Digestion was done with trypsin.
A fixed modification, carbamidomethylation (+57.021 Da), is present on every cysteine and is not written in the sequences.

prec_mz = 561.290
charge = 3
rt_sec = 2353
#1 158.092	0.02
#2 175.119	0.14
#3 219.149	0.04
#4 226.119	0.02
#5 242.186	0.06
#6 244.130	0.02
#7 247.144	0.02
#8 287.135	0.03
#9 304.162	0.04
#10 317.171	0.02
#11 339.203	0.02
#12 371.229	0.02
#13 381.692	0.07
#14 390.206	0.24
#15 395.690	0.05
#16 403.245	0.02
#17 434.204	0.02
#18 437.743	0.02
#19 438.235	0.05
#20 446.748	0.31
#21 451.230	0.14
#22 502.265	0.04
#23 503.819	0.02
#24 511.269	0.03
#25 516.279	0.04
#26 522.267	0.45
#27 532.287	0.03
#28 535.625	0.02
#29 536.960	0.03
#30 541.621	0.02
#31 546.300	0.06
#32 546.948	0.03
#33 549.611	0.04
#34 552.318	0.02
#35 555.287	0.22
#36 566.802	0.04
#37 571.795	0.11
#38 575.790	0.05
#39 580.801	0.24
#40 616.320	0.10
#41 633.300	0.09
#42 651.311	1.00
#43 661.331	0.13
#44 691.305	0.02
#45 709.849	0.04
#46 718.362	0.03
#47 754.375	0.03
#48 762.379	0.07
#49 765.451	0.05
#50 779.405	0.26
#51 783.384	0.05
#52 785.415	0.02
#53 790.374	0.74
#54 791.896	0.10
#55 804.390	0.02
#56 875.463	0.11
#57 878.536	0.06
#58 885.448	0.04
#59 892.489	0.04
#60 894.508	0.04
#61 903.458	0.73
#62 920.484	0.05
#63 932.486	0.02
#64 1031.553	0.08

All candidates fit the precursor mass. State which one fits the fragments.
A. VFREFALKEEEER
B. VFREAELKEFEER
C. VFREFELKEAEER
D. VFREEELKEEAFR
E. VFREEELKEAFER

E, i.e. VFREEELKEAFER. The b and y ion matches total 11 for A, 9 for B, 11 for C, 22 for D and 26 for E.

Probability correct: 99%
Fragment annotation:
| m/z | ion |
|---|---|
| 175.119 | y1 |
| 304.162 | y2 |
| 451.230 | y3 |
| 226.119 | y3²⁺ |
| 522.267 | y4 |
| 651.311 | y5 |
| 779.405 | y6 |
| 390.206 | y6²⁺ |
| 892.489 | y7 |
| 446.748 | y7²⁺ |
| 511.269 | y8²⁺ |
| 575.790 | y9²⁺ |
| 718.362 | y11²⁺ |
| 791.896 | y12²⁺ |
| 247.144 | b2 |
| 403.245 | b3 |
| 532.287 | b4 |
| 661.331 | b5 |
| 790.374 | b6 |
| 395.690 | b6²⁺ |
| 903.458 | b7 |
| 1031.553 | b8 |
| 516.279 | b8²⁺ |
| 580.801 | b9²⁺ |
| 616.320 | b10²⁺ |
| 754.375 | b12²⁺ |
| 158.092 | y1-NH3 |
| 287.135 | y2-NH3 |
| 434.204 | y3-NH3 |
| 633.300 | y5-H2O |
| 762.379 | y6-NH3 |
| 381.692 | y6-NH3²⁺ |
| 875.463 | y7-NH3 |
| 437.743 | y7-H2O²⁺ |
| 438.235 | y7-NH3²⁺ |
| 502.265 | y8-H2O²⁺ |
| 709.849 | y11-NH3²⁺ |
| 783.384 | y12-NH3²⁺ |
| 885.448 | b7-H2O |
| 571.795 | b9-H2O²⁺ |
| 219.149 | a2 |
| 555.287 | precursor-H2O³⁺ |
| 242.186 | internal LK |
| 371.229 | internal ELK |